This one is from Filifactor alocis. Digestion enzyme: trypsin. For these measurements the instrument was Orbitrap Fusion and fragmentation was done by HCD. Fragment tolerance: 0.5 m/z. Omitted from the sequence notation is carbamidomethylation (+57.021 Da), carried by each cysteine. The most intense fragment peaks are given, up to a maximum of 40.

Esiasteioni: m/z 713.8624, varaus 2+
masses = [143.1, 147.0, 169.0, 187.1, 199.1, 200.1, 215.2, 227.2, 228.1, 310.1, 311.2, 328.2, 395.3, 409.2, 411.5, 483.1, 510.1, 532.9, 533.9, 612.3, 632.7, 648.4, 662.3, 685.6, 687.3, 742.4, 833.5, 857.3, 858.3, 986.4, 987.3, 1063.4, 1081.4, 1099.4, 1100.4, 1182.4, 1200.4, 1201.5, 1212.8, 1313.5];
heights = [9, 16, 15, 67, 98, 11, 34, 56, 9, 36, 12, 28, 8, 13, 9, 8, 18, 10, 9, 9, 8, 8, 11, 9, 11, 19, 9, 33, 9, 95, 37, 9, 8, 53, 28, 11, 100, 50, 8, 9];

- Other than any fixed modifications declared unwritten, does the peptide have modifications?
  No, none to report.

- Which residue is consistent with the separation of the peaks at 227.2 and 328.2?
  Gap of 101.0 observed, consistent with residue mass 101.0 for threonine (T).

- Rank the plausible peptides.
  LLTIEDMTTFDK
Estimated confidence: 99%

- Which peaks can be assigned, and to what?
  147.0,y1
199.1,a2
227.2,b2
310.1,b3-H2O
328.2,b3
409.2,y3
510.1,y4
648.4,y11-H2O^2
742.4,y6
857.3,y7
858.3,y7 isotope
986.4,y8
987.3,y8 isotope
1081.4,y9-H2O
1099.4,y9
1100.4,y9 isotope
1182.4,y10-H2O
1200.4,y10
1201.5,y10 isotope
1313.5,y11

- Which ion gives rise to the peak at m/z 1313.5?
  m/z 1313.5 represents y11, namely the last 11 residues (LTIEDMTTFDK), charge 1+.

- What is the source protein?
  YARHG domain-containing protein (HMPREF0389_00019, D6GR15), residues 238 to 249.